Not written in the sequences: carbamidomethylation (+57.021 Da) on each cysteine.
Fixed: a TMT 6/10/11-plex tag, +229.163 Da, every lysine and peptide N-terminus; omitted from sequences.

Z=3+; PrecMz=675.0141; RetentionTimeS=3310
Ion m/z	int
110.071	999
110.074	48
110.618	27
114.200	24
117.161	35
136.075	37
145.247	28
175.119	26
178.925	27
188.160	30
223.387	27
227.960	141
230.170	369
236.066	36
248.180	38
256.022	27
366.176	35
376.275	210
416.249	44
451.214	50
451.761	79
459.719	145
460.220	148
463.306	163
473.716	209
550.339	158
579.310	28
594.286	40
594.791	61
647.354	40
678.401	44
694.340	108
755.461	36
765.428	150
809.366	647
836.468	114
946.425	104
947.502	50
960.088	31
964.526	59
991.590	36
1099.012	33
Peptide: WYDDHLQASQSSK
Conf.: high
Alternatives: none in contention
PTMs: only the fixed ones
Theoretical neutral mass: 2022.0212 Da
Precursor error: -0.4 ppm
Bonds covered: 12 of 12
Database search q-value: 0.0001
Neutral mass: 2022.020 Da
Residues whose order the peaks leave open: none
Peak assignments: {"110.07": "H immonium", "809.37": "b4", "230.17": "intact tag", "376.28": "y1", "473.72": "b5++", "463.31": "y2", "550.34": "y3", "765.43": "y5", "836.47": "y6", "694.34": "b3", "946.43": "b5", "964.53": "y7", "947.50": "y7-NH3", "416.25": "b1", "678.40": "y4", "594.29": "b7++", "136.08": "Y immonium", "366.18": "DHL internal", "579.31": "b2"}

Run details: The sample was prepared from Drosophila melanogaster. Experimental condition: material: embryos; time: 18-24 h after egg laying; extract: anti-HA immunoprecipitation; mixed conditions: BRWD3-HA IP and Oregon-R control IP, 3 replicates each. Enzyme: trypsin. Spectra were acquired by HCD fragmentation; the instrument was Orbitrap Fusion.